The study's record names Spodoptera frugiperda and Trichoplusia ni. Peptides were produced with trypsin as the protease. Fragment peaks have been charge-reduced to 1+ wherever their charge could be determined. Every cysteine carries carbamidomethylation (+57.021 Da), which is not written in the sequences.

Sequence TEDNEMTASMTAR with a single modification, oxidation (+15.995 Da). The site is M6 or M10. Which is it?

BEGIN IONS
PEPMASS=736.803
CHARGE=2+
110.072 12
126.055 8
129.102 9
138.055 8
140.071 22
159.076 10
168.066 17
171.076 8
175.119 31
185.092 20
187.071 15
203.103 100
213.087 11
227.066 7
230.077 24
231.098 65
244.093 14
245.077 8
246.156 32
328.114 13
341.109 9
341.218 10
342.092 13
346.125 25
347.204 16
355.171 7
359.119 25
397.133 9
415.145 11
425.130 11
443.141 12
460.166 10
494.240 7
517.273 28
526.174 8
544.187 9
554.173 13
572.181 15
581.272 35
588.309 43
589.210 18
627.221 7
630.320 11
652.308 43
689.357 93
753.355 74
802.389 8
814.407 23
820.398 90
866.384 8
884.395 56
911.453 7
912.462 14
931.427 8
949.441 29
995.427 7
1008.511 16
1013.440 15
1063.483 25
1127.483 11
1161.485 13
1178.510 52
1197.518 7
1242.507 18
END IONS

Result: site M10, TEDNEMTASM(+15.99)TAR. The ion evidence from y5+ at 581.272, y6+ at 652.308 and y7+ at 753.355 matches a modified M10 and not a modification on M6.

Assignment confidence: high
Fragment annotation:
159.076  int(AS)
175.119  y1+
203.103  a2+
213.087  b2-H2O+
227.066  int(ED-H2O)
230.077  int(DN)
231.098  b2+
244.093  int(NE)
245.077  int(ED)
246.156  y2+
328.114  b3-H2O+
341.109  int(EDN-H2O)
346.125  b3+
347.204  y3+
359.119  int(EDN)
443.141  b4-NH3+
460.166  b4+
494.240  y4+
517.273  y5-CH4SO+
572.181  b5-NH3+
581.272  y5+
588.309  y6-CH4SO+
589.210  b5+
652.308  y6+
689.357  y7-CH4SO+
753.355  y7+
820.398  y8-CH4SO+
866.384  y8-H2O+
884.395  y8+
949.441  y9-CH4SO+
995.427  y9-H2O+
1013.440  y9+
1063.483  y10-CH4SO+
1127.483  y10+
1178.510  y11-CH4SO+
1242.507  y11+